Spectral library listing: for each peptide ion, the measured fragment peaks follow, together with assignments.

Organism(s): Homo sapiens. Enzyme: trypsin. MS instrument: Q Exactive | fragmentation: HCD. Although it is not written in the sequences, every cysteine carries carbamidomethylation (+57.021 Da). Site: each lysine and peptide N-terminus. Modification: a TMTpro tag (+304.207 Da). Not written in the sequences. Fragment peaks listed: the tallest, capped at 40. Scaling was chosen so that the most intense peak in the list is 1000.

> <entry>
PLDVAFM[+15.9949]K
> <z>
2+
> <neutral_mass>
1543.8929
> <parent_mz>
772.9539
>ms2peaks
x=1388.765 y=82
x=1384.753 y=98
x=1326.776 y=95
x=1324.784 y=298
x=1323.778 y=190
x=1320.768 y=299
x=1319.766 y=131
x=1176.686 y=97
x=1030.584 y=86 = b7-CH4SO
x=966.556 y=86 = y6-CH4SO
x=947.552 y=200 = b6
x=919.559 y=200 = a6
x=851.528 y=211 = y5-CH4SO
x=800.484 y=457 = b5
x=752.464 y=267 = y4-CH4SO
x=740.956 y=407 = precursor-CH4SO(2+)
x=729.446 y=372 = b4
x=701.450 y=163 = a4
x=681.425 y=243 = y3-CH4SO
x=630.378 y=1000 = b3
x=534.357 y=308 = y2-CH4SO
x=515.351 y=150 = b2
x=508.341 y=83
x=487.355 y=116 = a2
x=451.320 y=492 = y1
x=418.299 y=92
x=404.283 y=108
x=388.288 y=127
x=376.288 y=97
x=323.225 y=93
x=321.209 y=150
x=305.214 y=506 = cleaved tag
x=276.216 y=93
x=233.180 y=196
x=230.170 y=379
x=175.119 y=153
x=155.070 y=107
x=136.076 y=202
x=120.081 y=276 = Imm-F
x=110.072 y=492
END
Match confidence: 0.99

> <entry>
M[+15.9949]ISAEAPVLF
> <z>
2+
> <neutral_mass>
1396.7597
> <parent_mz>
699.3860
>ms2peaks
x=923.483 y=1000 = b6
x=859.484 y=453 = b6-CH4SO
x=852.446 y=771 = b5
x=824.450 y=108 = a5
x=788.447 y=579 = b5-CH4SO
x=760.451 y=106
x=723.403 y=453 = b4
x=705.393 y=108 = b4-H2O
x=659.404 y=139 = b4-CH4SO
x=652.365 y=409 = b3
x=634.355 y=160 = b3-H2O
x=588.367 y=194 = b3-CH4SO
x=565.333 y=346 = b2
x=563.849 y=105
x=501.336 y=119 = b2-CH4SO
x=452.250 y=453 = b1
x=451.320 y=342
x=426.726 y=254
x=388.251 y=151
x=362.205 y=124
x=353.200 y=324
x=339.203 y=138
x=326.686 y=253
x=317.681 y=460
x=310.212 y=126 = int PVL
x=305.214 y=183 = cleaved tag
x=279.170 y=289 = y2
x=268.166 y=138 = int APV
x=230.170 y=137
x=201.087 y=307
x=197.128 y=876
x=175.119 y=102
x=169.134 y=999
x=169.097 y=152
x=166.086 y=179 = y1
x=136.076 y=118
x=120.081 y=346 = Imm-F
x=116.071 y=136
x=110.072 y=94
x=102.055 y=314 = Imm-E
END
Match confidence: 0.99

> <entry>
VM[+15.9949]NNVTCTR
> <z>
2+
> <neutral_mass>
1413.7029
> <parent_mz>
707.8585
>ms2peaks
x=1259.590 y=61
x=1254.577 y=62
x=1253.571 y=61
x=1195.594 y=713
x=1193.585 y=578
x=1189.577 y=704
x=1178.572 y=107
x=1177.575 y=70
x=1176.565 y=65
x=1175.560 y=61
x=1172.552 y=113
x=1121.548 y=108 = b7-H2O
x=1118.541 y=67
x=947.437 y=234 = y8-CH4SO
x=890.379 y=65
x=876.400 y=86
x=864.399 y=122 = y7
x=861.388 y=153
x=847.373 y=83 = y7-NH3
x=814.475 y=57 = b5-CH4SO
x=804.367 y=98
x=750.356 y=62 = y6
x=715.406 y=125 = b4-CH4SO
x=700.346 y=58
x=690.324 y=90
x=675.860 y=1000 = precursor-CH4SO(2+)
x=640.341 y=147
x=636.314 y=73 = y5
x=547.353 y=56
x=537.245 y=95 = y4
x=520.218 y=97 = y4-NH3
x=436.198 y=97 = y3
x=419.171 y=96 = y3-NH3
x=404.283 y=257 = b1
x=376.288 y=658 = a1
x=305.214 y=124 = cleaved tag
x=276.166 y=76 = y2
x=259.140 y=135 = y2-NH3
x=230.170 y=105
x=175.119 y=240 = y1
END
Match confidence: 0.99

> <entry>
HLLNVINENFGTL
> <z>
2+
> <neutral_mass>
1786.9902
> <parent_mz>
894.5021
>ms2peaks
x=1108.680 y=47 = b7
x=994.636 y=121 = b6
x=881.552 y=312 = b5
x=853.557 y=101 = a5
x=782.483 y=426 = b4
x=754.489 y=38 = a4
x=668.440 y=274 = b3
x=640.446 y=36 = a3
x=619.364 y=81 = b8(2+)
x=555.357 y=357 = b2
x=554.843 y=80 = b7(2+)
x=527.362 y=53 = a2
x=497.821 y=75 = b6(2+)
x=442.273 y=490 = b1
x=441.280 y=538
x=427.282 y=215
x=418.769 y=50
x=414.278 y=109 = a1
x=391.745 y=1000
x=391.244 y=68
x=377.748 y=93
x=358.135 y=88 = int NEN
x=340.125 y=44 = int NEN-H2O
x=334.724 y=134
x=327.202 y=42 = int LNV
x=320.726 y=46
x=305.214 y=43 = cleaved tag
x=278.182 y=113
x=272.160 y=86 = y3-H2O
x=262.118 y=69 = int NF
x=244.093 y=145 = int NE
x=234.123 y=66 = int NF-CO
x=233.149 y=60 = y2
x=228.134 y=63 = int LN
x=226.082 y=53 = int NE-H2O
x=215.139 y=56 = y2-H2O
x=214.118 y=45 = int NV
x=186.123 y=55 = int NV-CO
x=159.076 y=49 = int GT
x=120.081 y=144 = Imm-F
END
Match confidence: 0.99

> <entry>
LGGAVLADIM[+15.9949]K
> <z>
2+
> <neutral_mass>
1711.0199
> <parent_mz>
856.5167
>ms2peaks
x=1492.914 y=281
x=1491.906 y=244
x=1490.906 y=199
x=1489.902 y=167
x=1487.892 y=184
x=1230.735 y=170 = y10-CH4SO
x=1114.677 y=243 = b9
x=1086.682 y=165 = a9
x=1001.594 y=902 = b8
x=946.588 y=243 = y6-CH4SO
x=894.485 y=287
x=886.568 y=332 = b7
x=833.505 y=323 = y5-CH4SO
x=824.517 y=686 = precursor-CH4SO(2+)
x=815.531 y=603 = b6
x=762.467 y=267 = y4-CH4SO
x=711.439 y=159 = y3
x=702.446 y=1000 = b5
x=674.451 y=271 = a5
x=647.440 y=481 = y3-CH4SO
x=603.378 y=883 = b4
x=598.355 y=140 = y2
x=575.383 y=240 = a4
x=534.357 y=487 = y2-CH4SO
x=532.341 y=325 = b3
x=489.337 y=139
x=475.319 y=268 = b2
x=451.319 y=725 = y1
x=418.298 y=853 = b1
x=390.303 y=495 = a1
x=388.287 y=203
x=348.256 y=163
x=305.214 y=829 = cleaved tag
x=276.216 y=174
x=233.180 y=230
x=232.176 y=140
x=230.170 y=676
x=159.092 y=172
x=120.081 y=249
x=110.071 y=266
END
Match confidence: 0.99